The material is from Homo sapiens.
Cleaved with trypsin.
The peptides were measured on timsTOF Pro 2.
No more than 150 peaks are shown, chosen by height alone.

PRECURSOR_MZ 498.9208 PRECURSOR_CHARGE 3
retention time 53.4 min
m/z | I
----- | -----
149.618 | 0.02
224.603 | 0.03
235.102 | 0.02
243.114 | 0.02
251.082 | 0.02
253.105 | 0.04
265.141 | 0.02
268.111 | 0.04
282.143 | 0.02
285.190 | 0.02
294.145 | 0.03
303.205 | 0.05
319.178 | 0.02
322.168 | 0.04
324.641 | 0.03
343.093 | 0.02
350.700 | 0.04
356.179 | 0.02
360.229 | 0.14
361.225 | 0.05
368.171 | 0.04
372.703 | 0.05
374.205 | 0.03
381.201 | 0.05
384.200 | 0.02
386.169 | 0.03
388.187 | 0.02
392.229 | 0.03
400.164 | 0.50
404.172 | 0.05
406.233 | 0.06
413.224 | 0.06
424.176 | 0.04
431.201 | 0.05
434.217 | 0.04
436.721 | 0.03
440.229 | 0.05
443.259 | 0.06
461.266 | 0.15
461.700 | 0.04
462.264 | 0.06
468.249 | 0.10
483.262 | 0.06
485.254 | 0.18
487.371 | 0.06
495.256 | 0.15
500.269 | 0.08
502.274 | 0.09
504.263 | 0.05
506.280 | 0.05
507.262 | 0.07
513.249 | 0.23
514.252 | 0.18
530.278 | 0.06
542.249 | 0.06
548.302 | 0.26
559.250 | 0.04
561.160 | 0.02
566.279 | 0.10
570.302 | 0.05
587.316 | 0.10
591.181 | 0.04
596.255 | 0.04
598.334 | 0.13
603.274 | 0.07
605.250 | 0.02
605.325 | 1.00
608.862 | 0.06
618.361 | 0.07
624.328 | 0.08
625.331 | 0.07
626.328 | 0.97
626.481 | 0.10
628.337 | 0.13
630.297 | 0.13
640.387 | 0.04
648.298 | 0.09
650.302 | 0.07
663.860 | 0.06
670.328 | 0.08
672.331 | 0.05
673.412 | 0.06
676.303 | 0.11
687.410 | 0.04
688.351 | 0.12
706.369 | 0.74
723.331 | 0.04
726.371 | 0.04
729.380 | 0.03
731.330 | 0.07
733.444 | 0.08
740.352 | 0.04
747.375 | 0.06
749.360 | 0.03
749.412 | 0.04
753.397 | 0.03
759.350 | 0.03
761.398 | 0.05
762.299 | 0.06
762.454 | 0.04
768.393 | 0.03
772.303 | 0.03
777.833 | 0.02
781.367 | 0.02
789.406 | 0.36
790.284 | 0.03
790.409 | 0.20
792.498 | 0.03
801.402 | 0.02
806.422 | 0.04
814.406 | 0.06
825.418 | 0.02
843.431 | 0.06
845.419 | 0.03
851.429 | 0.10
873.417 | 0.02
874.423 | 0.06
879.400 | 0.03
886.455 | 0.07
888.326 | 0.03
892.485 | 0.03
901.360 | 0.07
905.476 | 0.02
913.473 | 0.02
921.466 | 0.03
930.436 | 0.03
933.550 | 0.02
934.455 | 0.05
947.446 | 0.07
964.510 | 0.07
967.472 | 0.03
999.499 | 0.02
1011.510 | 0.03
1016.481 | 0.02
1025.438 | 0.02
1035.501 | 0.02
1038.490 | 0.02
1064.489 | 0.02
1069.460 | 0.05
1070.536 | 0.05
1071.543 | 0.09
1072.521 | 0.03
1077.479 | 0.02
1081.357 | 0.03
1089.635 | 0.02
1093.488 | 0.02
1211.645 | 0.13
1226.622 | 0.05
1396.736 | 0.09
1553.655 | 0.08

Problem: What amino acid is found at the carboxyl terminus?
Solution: It is lysine (K).

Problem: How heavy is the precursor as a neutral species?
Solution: 1493.741 Da. Working: subtract the proton mass 1.00728 from the m/z, then multiply by 3.

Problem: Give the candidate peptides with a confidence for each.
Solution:
1. FDHILYTGSTGVGK, 99%

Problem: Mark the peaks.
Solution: 285.190 is y3-H2O+ | 303.205 is y3+ | 360.229 is y4+ | 400.164 is b3+ | 436.721 is b7-H2O++ | 443.259 is y5-H2O+ | 461.266 is y5+ | 485.254 is a4+ | 513.249 is b4+ | 548.302 is y6+ | 587.316 is y7-H2O+ | 598.334 is a5+ | 605.325 is y7+ | 626.328 is b5+ | 688.351 is y8-H2O+ | 706.369 is y8+ | 761.398 is a6+ | 789.406 is b6+ | 790.409 is b6+ isotope | 851.429 is y9-H2O+ | 947.446 is b8+ | 964.510 is y10-H2O+ | 1016.481 is b9-H2O+

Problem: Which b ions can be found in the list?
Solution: b3, b4, b5, b6 and b8.

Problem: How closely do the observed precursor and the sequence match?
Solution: The m/z calculates to 498.9244, so the error is -7.3 ppm.

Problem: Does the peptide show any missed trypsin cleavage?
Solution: No, none.